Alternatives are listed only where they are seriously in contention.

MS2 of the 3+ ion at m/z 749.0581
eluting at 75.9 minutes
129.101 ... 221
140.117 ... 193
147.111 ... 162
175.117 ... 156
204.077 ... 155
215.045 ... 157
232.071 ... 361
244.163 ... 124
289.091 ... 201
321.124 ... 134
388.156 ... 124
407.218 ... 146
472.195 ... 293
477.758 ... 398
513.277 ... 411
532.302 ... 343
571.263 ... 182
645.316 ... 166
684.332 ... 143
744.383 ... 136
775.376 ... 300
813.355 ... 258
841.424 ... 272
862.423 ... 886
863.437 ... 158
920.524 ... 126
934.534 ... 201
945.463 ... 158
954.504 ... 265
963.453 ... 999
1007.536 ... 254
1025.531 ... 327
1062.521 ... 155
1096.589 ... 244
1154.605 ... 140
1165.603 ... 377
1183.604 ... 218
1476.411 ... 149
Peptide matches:
1. AC(cam)GVTRPVIAASVTSNEGSQLK (0.90)
Elemental formula: C93H161N29O33S; Monoisotopic mass: 2244.1532 Da; Precursor error: -0.3 ppm; Bond coverage: 14 of 21; Precursor neutral mass: 2244.152 Da; Residues the ladder does not order: A1-C2, T5-R6, P7-V8, N16-E17, G18-L21
Fragment ions: y9 963.453, y8 862.423, b10^2+ 513.277, b9^2+ 477.758, b12-H2O 1165.603, b2 232.071, y5 532.302, b10 1025.531, y7 775.376, b8 841.424, b9 954.504, y20^2+ 1007.536, b11 1096.589, y1-H2O 129.101, b12 1183.604, b3 289.091, b6 645.316, y1 147.111, y9-H2O 945.463, a2 204.077, y10 1062.521, b4 388.156

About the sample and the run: Sample details: organism: Nicotiana benthamiana. Proteolytic enzyme: trypsin. Peptides were fragmented with HCD and the spectra were recorded on Orbitrap Exploris 480.